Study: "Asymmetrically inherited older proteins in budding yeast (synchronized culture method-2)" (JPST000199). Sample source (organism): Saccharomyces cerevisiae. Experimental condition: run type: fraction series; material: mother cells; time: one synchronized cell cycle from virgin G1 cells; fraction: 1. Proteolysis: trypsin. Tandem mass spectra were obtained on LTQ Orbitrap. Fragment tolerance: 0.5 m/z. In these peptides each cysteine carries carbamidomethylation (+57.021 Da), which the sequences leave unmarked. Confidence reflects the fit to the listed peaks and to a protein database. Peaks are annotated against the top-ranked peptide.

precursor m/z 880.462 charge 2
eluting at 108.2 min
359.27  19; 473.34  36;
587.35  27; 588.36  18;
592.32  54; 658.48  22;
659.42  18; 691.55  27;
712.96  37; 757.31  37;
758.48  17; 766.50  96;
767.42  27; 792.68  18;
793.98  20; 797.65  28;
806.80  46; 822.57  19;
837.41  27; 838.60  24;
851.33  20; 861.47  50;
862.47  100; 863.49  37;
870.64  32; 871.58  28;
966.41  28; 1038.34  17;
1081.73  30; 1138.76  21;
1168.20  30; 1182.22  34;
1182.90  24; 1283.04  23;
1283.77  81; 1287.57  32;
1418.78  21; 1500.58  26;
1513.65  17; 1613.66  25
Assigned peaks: 592.32 -> y_5, 691.55 -> y_6 +V, 966.41 -> y_8 +QF, 1081.73 -> y_9 +D, 1182.90 -> y_10 +T, 1283.77 -> y_11 +T, 806.80 -> y_14++ +DDV
Putative peptide: FDDVTTDQFVLNVIK[Label:13C(6)]
Confidence: 99%
Other contenders: none in contention
PTMs: a heavy SILAC label on K15
Chemical formula: C74[13C]6H124N18O26
Share of listed intensity explained: 22%
Cleavages seen: 7 of 14
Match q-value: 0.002
Source protein: Ubiquitin carboxyl-terminal hydrolase YUH1 (YUH1, P35127)
Organism: Saccharomyces cerevisiae
Neutral mass: 1758.909 Da
Residues whose order the peaks leave open: D2-V4, Q8-F9, L11-K15